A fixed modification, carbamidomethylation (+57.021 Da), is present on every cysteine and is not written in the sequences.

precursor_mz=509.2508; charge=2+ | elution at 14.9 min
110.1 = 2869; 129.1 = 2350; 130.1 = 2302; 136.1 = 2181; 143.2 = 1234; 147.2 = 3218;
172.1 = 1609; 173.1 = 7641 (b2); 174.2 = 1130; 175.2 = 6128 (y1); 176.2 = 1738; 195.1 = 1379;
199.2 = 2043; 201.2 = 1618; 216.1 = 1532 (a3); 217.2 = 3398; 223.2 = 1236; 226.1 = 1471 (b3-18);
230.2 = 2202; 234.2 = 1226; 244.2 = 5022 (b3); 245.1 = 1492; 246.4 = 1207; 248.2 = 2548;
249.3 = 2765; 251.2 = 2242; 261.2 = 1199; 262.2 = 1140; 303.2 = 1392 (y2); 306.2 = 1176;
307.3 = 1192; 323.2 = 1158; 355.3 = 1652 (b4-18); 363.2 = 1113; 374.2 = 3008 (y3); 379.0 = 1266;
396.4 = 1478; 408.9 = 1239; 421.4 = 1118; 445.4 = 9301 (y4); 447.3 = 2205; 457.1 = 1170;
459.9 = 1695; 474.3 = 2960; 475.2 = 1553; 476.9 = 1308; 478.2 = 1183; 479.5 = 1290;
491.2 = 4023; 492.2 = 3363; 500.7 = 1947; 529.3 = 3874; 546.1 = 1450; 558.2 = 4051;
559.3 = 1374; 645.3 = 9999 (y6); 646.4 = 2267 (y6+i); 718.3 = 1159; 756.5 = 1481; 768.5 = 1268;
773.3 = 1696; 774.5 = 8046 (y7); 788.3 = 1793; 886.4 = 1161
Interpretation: DGAESLAAQR [0.99]
Mods: none
Calculated monoisotopic mass: 1016.4887 Da
Error: -1.6 ppm
Bond coverage: 7 of 9
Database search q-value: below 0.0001
Source protein: Thioredoxin domain-containing protein 11 (TXNDC11, Q6PKC3)
Species: Homo sapiens
Observed mass: 1016.487 Da
Residues the ladder does not order: D1-G2, S5-L6

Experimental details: Species listed for the study: Homo sapiens and Human coronavirus OC43. The sample: strain: HEK293; material: cells. The peptides come from proteins digested with trypsin. Measured on Orbitrap Fusion Lumos (HCD). Expect fragment mass errors of up to 0.5 m/z.